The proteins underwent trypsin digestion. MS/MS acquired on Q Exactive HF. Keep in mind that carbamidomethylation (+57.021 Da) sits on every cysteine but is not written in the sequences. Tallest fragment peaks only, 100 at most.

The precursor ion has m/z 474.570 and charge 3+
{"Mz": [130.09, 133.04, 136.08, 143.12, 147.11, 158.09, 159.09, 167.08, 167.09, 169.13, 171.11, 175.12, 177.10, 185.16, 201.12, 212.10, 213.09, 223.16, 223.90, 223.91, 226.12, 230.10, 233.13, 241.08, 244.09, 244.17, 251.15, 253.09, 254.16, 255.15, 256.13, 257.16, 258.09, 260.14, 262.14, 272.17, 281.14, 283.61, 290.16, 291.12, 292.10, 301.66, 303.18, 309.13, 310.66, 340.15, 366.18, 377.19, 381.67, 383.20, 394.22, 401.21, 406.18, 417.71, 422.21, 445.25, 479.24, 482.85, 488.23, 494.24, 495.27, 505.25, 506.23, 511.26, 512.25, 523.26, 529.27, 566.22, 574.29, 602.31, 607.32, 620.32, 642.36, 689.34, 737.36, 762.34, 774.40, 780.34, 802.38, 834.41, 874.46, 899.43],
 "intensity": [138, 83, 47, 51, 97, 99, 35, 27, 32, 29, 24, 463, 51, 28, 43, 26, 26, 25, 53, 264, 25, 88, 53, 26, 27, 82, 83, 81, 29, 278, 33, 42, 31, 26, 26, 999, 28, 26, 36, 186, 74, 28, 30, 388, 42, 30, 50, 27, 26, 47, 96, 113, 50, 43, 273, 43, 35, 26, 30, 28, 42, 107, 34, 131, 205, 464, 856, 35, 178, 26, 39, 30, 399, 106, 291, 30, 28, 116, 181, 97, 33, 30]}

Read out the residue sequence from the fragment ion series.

The precursor appears at m/z 474.570 with charge 3+; its neutral mass is 1420.688 Da.

y series | from C-terminus | start H2O + H+ (19.018):
y1 175.12: +156.10 = R
y2 272.17: +97.05 = P
y3 401.21: +129.04 = E
y4 529.27: +128.06 = Q
y5 642.36: +113.09 = L/I
y6 802.38: +160.02 = C(+57.02)
y7 899.43: +97.05 = P
From the end of the y ladder to the whole peptide (MH+): 522.27 = a stretch of undetermined residues

b ladder (N-terminus first), start = proton (1.007):
b? 309.13: +308.12 = a stretch of undetermined residues
b? 422.21: +113.08 = L/I
b? 523.26: +101.05 = T
b? 620.32: +97.06 = P
b? 780.34: +160.02 = C(+57.02)

What the steps support is [308.12 Da]LTPCLQEPR; they leave the rest open. I and L are not distinguished.

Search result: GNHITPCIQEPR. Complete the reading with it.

GNH accounts for the 308.12 gap (calc. 308.123).
Peptide mass: 1420.688 Da (calculated).

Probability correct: 99%
Fragment annotation:
ion	m/z
C(cam) immonium	133.04
y_1-17	158.09
y_1	175.12
int. HI-28	223.16
int. PC-28	230.10
int. HI	251.15
y_2-18	254.16
y_2-17	255.15
y_4-18^2	256.13
int. PC	258.09
b_5^2	262.14
y_2	272.17
a_3	281.14
b_3-18	291.12
b_3-17	292.10
b_6-18^2	301.66
b_3	309.13
b_6^2	310.66
b_7-18^2	381.67
y_3-18	383.20
a_4	394.22
y_3	401.21
b_4	422.21
a_5	495.27
b_5-18	505.25
b_5-17	506.23
y_4-18	511.26
y_4-17	512.25
b_5	523.26
y_4	529.27
b_6-18	602.31
b_6	620.32
y_5	642.36
b_7-18	762.34
b_7	780.34
y_6	802.38
y_7	899.43